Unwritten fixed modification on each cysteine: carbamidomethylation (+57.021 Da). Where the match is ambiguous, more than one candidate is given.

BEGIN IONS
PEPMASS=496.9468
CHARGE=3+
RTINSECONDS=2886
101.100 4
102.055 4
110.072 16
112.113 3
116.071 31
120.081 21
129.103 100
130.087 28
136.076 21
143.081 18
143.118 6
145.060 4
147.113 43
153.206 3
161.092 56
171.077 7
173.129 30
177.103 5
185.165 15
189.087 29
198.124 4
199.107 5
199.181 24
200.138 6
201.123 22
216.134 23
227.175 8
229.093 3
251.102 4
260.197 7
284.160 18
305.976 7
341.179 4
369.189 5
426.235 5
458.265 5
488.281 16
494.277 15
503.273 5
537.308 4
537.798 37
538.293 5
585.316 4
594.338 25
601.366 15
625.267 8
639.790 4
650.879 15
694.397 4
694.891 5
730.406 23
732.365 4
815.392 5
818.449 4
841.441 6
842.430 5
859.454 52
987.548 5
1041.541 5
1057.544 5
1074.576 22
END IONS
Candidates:
  TSLLSKEELNNIK, probability 0.99
Formula: C64H113N17O23
Monoisotopic mass: 1487.8195 Da
Precursor error: -0.6 ppm
Bonds covered: 11 of 12
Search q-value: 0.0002
Protein: CoA enzyme activase (CD630_17690, Q186X9)
Observed mass: 1487.819 Da
Labelled peaks: {"102.055": "immonium E", "129.103": "y1-H2O", "130.087": "y1-NH3", "147.113": "y1", "161.092": "a2", "171.077": "b2-H2O", "173.129": "SL-CO internal", "189.087": "b2", "198.124": "SK-H2O internal", "199.181": "LL-CO internal", "201.123": "SL internal", "216.134": "SK internal", "227.175": "LL internal", "229.093": "NN internal", "260.197": "y2", "284.160": "b3-H2O", "458.265": "LSKE internal", "488.281": "y4", "494.277": "y8 2+", "537.798": "y9 2+", "594.338": "y10 2+", "601.366": "y5", "650.879": "y11 2+", "694.397": "y12 2+", "730.406": "y6", "841.441": "y7-H2O", "842.430": "y7-NH3", "859.454": "y7", "987.548": "y8", "1057.544": "y9-NH3", "1074.576": "y9"}

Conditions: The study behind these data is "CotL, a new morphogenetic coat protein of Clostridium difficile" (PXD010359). The sample comes from Clostridioides difficile 630. The sample: strain: 630; material: spores; extract: total spore proteins, urea 8 M. The proteins underwent trypsin digestion. Data were collected with HCD fragmentation on Q Exactive HF.